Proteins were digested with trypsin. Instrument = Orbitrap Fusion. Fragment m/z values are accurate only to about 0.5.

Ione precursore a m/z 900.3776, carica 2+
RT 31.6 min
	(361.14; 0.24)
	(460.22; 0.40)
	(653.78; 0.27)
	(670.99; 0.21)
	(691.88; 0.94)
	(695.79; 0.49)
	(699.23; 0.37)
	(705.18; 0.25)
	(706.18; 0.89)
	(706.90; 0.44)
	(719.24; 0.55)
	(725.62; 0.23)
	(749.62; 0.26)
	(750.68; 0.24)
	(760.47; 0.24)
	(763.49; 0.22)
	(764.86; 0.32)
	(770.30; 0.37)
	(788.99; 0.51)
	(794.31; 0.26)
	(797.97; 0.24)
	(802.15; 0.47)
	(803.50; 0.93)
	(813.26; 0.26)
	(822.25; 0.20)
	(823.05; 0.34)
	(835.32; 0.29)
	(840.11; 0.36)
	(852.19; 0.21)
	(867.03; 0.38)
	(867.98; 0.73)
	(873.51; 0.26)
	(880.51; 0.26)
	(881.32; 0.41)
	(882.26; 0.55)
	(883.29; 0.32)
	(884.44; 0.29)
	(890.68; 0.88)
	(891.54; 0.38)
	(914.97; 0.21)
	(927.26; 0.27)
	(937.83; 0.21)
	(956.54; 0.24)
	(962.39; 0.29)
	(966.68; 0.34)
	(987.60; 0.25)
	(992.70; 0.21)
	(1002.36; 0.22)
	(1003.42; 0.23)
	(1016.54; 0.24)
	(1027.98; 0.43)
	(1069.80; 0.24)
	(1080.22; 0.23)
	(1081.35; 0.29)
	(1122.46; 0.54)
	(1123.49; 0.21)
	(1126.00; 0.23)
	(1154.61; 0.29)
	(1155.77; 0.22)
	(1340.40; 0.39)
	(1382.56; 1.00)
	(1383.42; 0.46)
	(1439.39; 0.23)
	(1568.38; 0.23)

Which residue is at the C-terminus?
R, that is, arginine.

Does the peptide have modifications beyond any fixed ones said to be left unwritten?
Yes, as follows: carbamidomethylation on C7 and carbamidomethylation on C10.

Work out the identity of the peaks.
361.14 is y(3) | 460.22 is y(4) | 719.24 is y(6) | 962.39 is y(8) | 1122.46 is y(9) | 1382.56 is y(11) | 691.88 is y(11)^2+ | 749.62 is y(12)^2+ | 813.26 is y(13)^2+ | 1081.35 is b(9) | 1340.40 is b(11) | 1439.39 is b(12) | 1123.49 is y(9) isotope | 1383.42 is y(11) isotope

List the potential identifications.
SSQDPYC(+57.02)GWC(+57.02)VVEGR - almost certain